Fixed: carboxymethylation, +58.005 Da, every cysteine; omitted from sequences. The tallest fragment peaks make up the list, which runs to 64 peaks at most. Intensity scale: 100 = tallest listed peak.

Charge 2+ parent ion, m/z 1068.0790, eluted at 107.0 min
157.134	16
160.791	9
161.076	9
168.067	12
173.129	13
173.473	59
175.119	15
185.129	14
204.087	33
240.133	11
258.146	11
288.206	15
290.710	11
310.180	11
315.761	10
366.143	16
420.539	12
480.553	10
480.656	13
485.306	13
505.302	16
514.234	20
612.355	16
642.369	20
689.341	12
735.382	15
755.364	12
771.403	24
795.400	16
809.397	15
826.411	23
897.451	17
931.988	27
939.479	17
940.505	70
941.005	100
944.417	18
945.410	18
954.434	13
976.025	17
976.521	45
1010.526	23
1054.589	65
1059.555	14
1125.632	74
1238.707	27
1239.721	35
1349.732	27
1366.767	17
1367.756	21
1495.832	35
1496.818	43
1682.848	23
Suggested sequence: ALAPTWEQLALGLEHSATVK (confidence 99%)
PTMs: none; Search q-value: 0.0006; Residues the ladder does not order: A1-L2, P4-W6, L11-L13, S16-K20
Matched peaks:
157.134 → a2
185.129 → b2
505.302 → y5
514.234 → int PTWE
642.369 → y6
771.403 → y7
897.451 → b8
931.988 → y17-17^2
940.505 → y17^2
941.005 → y17^2+i
976.025 → y18^2
1010.526 → b9
1054.589 → y10
1059.555 → prec-17^2
1125.632 → y11
1238.707 → y12
1239.721 → y12+i
1349.732 → y13-17
1366.767 → y13
1495.832 → y14

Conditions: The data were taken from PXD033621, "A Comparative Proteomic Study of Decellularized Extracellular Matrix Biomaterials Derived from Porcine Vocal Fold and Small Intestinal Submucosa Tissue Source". Derived from Sus scrofa. Cleaved with trypsin. Instrument of acquisition: Orbitrap Fusion.